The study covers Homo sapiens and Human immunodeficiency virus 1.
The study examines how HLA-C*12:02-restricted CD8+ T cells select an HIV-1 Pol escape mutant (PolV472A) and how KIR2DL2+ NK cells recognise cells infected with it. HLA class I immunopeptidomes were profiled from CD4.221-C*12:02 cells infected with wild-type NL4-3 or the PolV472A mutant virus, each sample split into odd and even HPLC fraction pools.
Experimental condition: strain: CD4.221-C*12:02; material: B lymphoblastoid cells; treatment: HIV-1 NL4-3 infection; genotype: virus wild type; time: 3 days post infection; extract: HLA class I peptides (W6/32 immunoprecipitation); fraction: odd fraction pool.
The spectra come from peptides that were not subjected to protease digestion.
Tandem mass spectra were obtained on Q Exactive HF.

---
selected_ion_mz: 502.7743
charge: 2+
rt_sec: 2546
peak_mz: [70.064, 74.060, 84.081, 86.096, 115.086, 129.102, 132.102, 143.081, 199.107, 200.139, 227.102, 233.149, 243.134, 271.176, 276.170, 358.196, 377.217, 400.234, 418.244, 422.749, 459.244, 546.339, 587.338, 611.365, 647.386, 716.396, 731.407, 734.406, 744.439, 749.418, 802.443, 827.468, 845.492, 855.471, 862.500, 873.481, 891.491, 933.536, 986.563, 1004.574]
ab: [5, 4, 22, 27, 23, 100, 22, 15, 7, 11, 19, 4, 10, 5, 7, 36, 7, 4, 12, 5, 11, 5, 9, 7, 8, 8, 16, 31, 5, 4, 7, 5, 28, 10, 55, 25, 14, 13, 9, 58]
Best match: AAQFKTPEL, probability 99%
Modifications: none
Molecular formula: C46H73N11O14
Theoretical neutral mass: 1003.5338 Da
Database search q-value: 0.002
Precursor neutral mass: 1003.534 Da
Order not fixed by the main ion series: P7-E8
Peaks accounted for: imm. P = 70.064, imm. T = 74.060, imm. K-17 = 84.081, imm. L/I = 86.096, a2 = 115.086, y1 = 132.102, b2 = 143.081, y2-18 = 243.134, y3 = 358.196, FKT internal = 377.217, y4 = 459.244, y5 = 587.338, y6-18 = 716.396, y6 = 734.406